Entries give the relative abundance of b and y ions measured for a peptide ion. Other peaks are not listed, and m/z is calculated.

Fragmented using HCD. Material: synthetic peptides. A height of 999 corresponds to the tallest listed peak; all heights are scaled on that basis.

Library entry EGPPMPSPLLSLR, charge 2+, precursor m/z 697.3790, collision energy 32
<peaks>
882.54 ... 999 <y8>
604.35 ... 734 <y11^2>
1110.63 ... 330 <y10>
175.12 ... 105 <y1>
1013.58 ... 98 <y9>
512.22 ... 77 <b5>
698.46 ... 72 <y6>
441.77 ... 60 <y8^2>
785.49 ... 49 <y7>
375.24 ... 44 <y3>
187.07 ... 40 <b2>
284.12 ... 40 <b3>
555.82 ... 32 <y10^2>
381.18 ... 29 <b4>
488.32 ... 24 <y4>
349.73 ... 22 <y6^2>
288.20 ... 21 <y2>
1207.69 ... 11 <y11>
</peaks>

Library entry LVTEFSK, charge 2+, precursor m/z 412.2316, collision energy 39
<peaks>
234.14 ... 999 <y2>
381.21 ... 723 <y3>
147.11 ... 462 <y1>
611.30 ... 309 <y5>
213.16 ... 141 <b2>
510.26 ... 105 <y4>
710.37 ... 69 <y6>
</peaks>

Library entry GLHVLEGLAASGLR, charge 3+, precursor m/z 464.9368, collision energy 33
<peaks>
503.29 ... 999 <y5>
432.26 ... 925 <y4>
574.33 ... 852 <y6>
706.39 ... 587 <b7>
345.22 ... 280 <y3>
819.47 ... 265 <b8>
308.17 ... 261 <b3>
407.24 ... 252 <b4>
175.12 ... 154 <y1>
520.32 ... 132 <b5>
649.37 ... 116 <b6>
890.51 ... 98 <b9>
171.11 ... 66 <b2>
410.24 ... 38 <b8^2>
288.20 ... 36 <y2>
744.44 ... 35 <y8>
353.70 ... 32 <b7^2>
252.15 ... 24 <y5^2>
687.41 ... 18 <y7>
216.63 ... 15 <y4^2>
</peaks>

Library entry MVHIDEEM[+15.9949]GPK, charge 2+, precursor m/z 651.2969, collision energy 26
<peaks>
536.24 ... 999 <y9^2>
368.18 ... 281 <b3>
934.42 ... 242 <y8>
821.33 ... 208 <y7>
481.26 ... 96 <b4>
585.78 ... 85 <y10^2>
1071.48 ... 81 <y9>
706.31 ... 50 <y6>
596.29 ... 38 <b5>
301.19 ... 24 <y3>
244.17 ... 23 <y2>
854.37 ... 22 <b7>
448.22 ... 21 <y4>
577.27 ... 20 <y5>
1058.43 ... 19 <b9>
</peaks>

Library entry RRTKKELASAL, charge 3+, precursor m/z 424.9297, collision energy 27
<peaks>
571.34 ... 999 <b10^2>
535.83 ... 284 <b9^2>
132.10 ... 281 <y1>
492.31 ... 254 <b8^2>
203.14 ... 114 <y2>
456.79 ... 32 <b7^2>
400.25 ... 13 <b6^2>
290.17 ... 12 <y3>
</peaks>

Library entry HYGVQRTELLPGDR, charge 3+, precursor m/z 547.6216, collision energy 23
<peaks>
670.87 ... 999 <y12^2>
752.40 ... 675 <y13^2>
301.13 ... 389 <b2>
733.87 ... 156 <b13^2>
599.32 ... 156 <b10^2>
175.12 ... 137 <y1>
444.22 ... 79 <y4>
542.78 ... 63 <b9^2>
486.24 ... 58 <b8^2>
592.82 ... 44 <y10^2>
371.19 ... 33 <b6^2>
222.61 ... 24 <y4^2>
642.36 ... 23 <y11^2>
557.30 ... 22 <y5>
900.48 ... 16 <y8>
457.22 ... 16 <b4>
358.15 ... 13 <b3>
</peaks>

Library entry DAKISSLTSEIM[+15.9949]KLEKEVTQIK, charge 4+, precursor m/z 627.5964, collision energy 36
<peaks>
846.47 ... 999 <y14^2>
602.31 ... 819 <b6>
738.43 ... 520 <y12^2>
715.40 ... 502 <b7>
896.99 ... 472 <y15^2>
598.33 ... 438 <y15^3>
681.89 ... 418 <y11^2>
802.95 ... 393 <y13^2>
147.11 ... 349 <y1>
564.65 ... 327 <y14^3>
717.41 ... 319 <y6>
428.25 ... 300 <b4>
489.30 ... 272 <y4>
260.20 ... 258 <y2>
588.37 ... 241 <y5>
408.73 ... 234 <b8^2>
315.17 ... 164 <b3>
608.37 ... 161 <y10^2>
515.28 ... 153 <b5>
694.05 ... 143 <y18^3>
423.26 ... 126 <y7^2>
187.07 ... 122 <b2>
845.51 ... 114 <y7>
774.44 ... 113 <y20^3>
731.74 ... 104 <y19^3>
492.62 ... 103 <y12^3>
388.26 ... 96 <y3>
974.55 ... 92 <y8>
544.32 ... 71 <y9^2>
816.45 ... 70 <b8>
1087.64 ... 67 <y9>
953.53 ... 62 <y16^2>
665.03 ... 57 <y17^3>
636.02 ... 54 <y16^3>
535.64 ... 54 <y13^3>
1032.52 ... 52 <b10>
1040.56 ... 51 <y18^2>
767.41 ... 51 <b14^2>
831.93 ... 43 <b15^2>
997.05 ... 41 <y17^2>
258.14 ... 38 <b5^2>
358.20 ... 37 <b7^2>
1215.73 ... 34 <y10>
487.78 ... 33 <y8^2>
903.48 ... 32 <b9>
452.24 ... 30 <b9^2>
640.67 ... 28 <b17^3>
301.66 ... 28 <b6^2>
573.31 ... 23 <b11^2>
516.76 ... 18 <b10^2>
454.93 ... 16 <y11^3>
</peaks>

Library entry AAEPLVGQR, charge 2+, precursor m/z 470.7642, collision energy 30
<peaks>
669.40 ... 999 <y6>
335.21 ... 538 <y6^2>
360.20 ... 331 <y3>
143.08 ... 325 <b2>
459.27 ... 306 <y4>
572.35 ... 157 <y5>
798.45 ... 112 <y7>
272.12 ... 69 <b3>
175.12 ... 33 <y1>
286.68 ... 18 <y5^2>
303.18 ... 16 <y2>
482.26 ... 12 <b5>
869.48 ... 9 <y8>
369.18 ... 8 <b4>
581.33 ... 4 <b6>
230.14 ... 4 <y4^2>
399.73 ... 3 <y7^2>
</peaks>

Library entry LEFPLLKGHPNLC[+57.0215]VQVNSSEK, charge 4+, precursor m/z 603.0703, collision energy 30
<peaks>
243.13 ... 999 <b2>
564.26 ... 705 <y5>
147.11 ... 704 <y1>
663.33 ... 580 <y6>
760.41 ... 342 <b13^2>
791.39 ... 328 <y7>
450.22 ... 321 <y4>
623.85 ... 255 <b11^2>
680.39 ... 226 <b12^2>
363.19 ... 185 <y3>
890.46 ... 174 <y8>
390.20 ... 165 <b3>
809.94 ... 143 <b14^2>
276.16 ... 118 <y2>
674.03 ... 112 <y18^3>
905.47 ... 99 <y16^2>
848.93 ... 95 <y15^2>
687.84 ... 89 <y12^2>
487.26 ... 83 <b4>
</peaks>

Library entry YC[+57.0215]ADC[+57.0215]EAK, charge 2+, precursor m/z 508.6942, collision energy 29
<peaks>
693.29 ... 999 <y6>
853.32 ... 510 <y7>
324.10 ... 240 <b2>
427.16 ... 185 <y7^2>
622.25 ... 166 <y5>
218.15 ... 135 <y2>
507.22 ... 122 <y4>
147.11 ... 121 <y1>
395.14 ... 13 <b3>
347.19 ... 13 <y3>
</peaks>

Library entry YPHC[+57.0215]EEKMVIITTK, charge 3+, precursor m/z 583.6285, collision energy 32
<peaks>
744.88 ... 999 <y12^2>
674.44 ... 998 <y6>
575.38 ... 901 <y5>
147.11 ... 810 <y1>
349.21 ... 789 <y3>
805.49 ... 725 <y7>
462.29 ... 543 <y4>
248.16 ... 539 <y2>
676.35 ... 496 <y11^2>
793.41 ... 473 <y13^2>
261.12 ... 451 <b2>
816.30 ... 326 <b6>
944.39 ... 159 <b7>
398.18 ... 154 <b3>
472.70 ... 146 <b7^2>
538.22 ... 134 <b8^2>
644.30 ... 127 <b10^2>
933.58 ... 103 <y8>
587.75 ... 103 <b9^2>
403.25 ... 98 <y7^2>
687.26 ... 91 <b5>
467.29 ... 71 <y8^2>
558.21 ... 70 <b4>
1191.67 ... 67 <y10>
1075.43 ... 63 <b8>
</peaks>